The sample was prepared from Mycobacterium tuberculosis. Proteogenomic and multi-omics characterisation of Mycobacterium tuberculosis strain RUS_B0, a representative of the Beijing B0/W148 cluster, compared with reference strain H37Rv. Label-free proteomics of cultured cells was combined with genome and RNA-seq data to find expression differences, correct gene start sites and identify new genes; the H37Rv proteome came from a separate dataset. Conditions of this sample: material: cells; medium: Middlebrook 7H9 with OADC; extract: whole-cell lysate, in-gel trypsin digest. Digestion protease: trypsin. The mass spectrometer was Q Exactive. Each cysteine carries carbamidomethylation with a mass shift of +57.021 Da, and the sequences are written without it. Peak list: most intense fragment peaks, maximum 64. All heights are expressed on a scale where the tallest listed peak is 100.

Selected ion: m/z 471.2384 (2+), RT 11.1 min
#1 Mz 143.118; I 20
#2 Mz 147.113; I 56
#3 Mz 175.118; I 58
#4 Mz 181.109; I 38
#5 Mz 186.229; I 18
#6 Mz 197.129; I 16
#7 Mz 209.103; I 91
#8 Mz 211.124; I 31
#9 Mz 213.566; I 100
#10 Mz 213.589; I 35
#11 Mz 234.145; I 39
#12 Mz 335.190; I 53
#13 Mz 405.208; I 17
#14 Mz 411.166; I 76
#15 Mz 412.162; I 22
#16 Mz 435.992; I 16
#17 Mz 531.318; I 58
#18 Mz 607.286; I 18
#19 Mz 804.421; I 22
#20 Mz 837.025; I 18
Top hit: HASDPVTSK (0.99)
Molecular formula: C39H64N12O15 | Precursor error: +0.9 ppm | Intensity explained: 58% | Protein: 2-isopropylmalate synthase (leuA, P9WQB3) | Protein positions: 608-616 | Residues the ladder does not order: S3-D4, P5-V6
Peak assignments:
y1 147.113
a2 181.109
internal PV 197.129
b2 209.103
y2 234.145
y3 335.190
b4 411.166
y5 531.318
b6 607.286
y8 804.421